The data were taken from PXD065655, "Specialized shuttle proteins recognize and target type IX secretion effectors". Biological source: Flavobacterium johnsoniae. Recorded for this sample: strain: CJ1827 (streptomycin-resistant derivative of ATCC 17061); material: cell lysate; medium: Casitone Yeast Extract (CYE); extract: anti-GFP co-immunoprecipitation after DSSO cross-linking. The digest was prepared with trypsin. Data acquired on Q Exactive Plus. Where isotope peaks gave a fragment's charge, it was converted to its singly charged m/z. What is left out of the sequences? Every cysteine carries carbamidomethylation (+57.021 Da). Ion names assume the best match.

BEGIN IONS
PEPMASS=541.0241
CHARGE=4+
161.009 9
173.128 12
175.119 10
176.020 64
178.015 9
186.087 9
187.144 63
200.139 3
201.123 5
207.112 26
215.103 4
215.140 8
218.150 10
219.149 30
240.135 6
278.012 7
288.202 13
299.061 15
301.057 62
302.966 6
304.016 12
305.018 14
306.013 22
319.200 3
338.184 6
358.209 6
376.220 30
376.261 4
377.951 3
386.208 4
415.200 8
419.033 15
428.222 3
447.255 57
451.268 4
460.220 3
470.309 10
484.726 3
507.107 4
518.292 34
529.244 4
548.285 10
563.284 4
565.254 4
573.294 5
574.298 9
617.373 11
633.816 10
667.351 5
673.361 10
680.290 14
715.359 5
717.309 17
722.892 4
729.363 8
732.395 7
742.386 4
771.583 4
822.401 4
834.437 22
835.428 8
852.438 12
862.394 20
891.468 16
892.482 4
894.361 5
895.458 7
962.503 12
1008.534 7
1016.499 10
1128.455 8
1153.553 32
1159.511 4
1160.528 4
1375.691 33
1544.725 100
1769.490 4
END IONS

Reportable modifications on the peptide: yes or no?
Reportable modification: yes; deamidation on N5.

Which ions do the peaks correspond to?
{"218.150": "y2", "319.200": "y3", "376.220": "y4", "447.255": "y5", "518.292": "y6", "617.373": "y7", "732.395": "y8", "895.458": "y9", "1008.534": "y10", "573.294": "y11++", "673.361": "y13++", "722.892": "y14++", "386.208": "b4", "717.309": "b7", "1016.499": "b10", "1153.553": "b11", "633.816": "b12++", "715.359": "b13++", "1544.725": "b14", "822.401": "b15++", "200.139": "y2-H2O", "201.123": "y2-NH3", "358.209": "y4-H2O", "338.184": "internal SLH", "451.268": "internal SLHI", "529.244": "internal HIYD"}

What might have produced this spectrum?
* AGEKN[Deamidated]SEVSLHIYDVAAGTAK (0.90)